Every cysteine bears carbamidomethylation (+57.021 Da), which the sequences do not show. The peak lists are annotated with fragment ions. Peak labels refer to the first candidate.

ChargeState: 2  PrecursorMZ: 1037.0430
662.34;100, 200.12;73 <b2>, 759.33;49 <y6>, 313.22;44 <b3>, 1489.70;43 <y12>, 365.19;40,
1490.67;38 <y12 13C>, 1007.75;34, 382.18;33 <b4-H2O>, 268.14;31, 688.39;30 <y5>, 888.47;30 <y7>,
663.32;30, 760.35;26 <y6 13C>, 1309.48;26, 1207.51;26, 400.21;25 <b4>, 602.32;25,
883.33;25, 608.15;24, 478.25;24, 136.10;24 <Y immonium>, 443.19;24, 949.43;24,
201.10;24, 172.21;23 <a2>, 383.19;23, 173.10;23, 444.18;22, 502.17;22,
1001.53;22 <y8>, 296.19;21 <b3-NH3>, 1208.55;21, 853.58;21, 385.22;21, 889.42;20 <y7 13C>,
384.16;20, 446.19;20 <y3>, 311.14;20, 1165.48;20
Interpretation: QAISLAPNNYIEAQNWLK
Certainty: firm
Molecular formula: C94H145N25O28
Matched intensity: 44%
Backbone bonds with an ion: 9 of 17
Residues the ladder does not order: Q1-A2, L5-A6, P7-Y10, Q14-N15, W16-K18

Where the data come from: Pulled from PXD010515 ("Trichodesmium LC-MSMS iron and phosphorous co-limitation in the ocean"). Source species: Trichodesmium erythraeum IMS101. Conditions of this sample: strain: IMS101. The protein sample was treated with trypsin for digestion. What were the spectra measured on? Orbitrap Fusion. Fragment masses are of low resolution, good to about 0.5 m/z.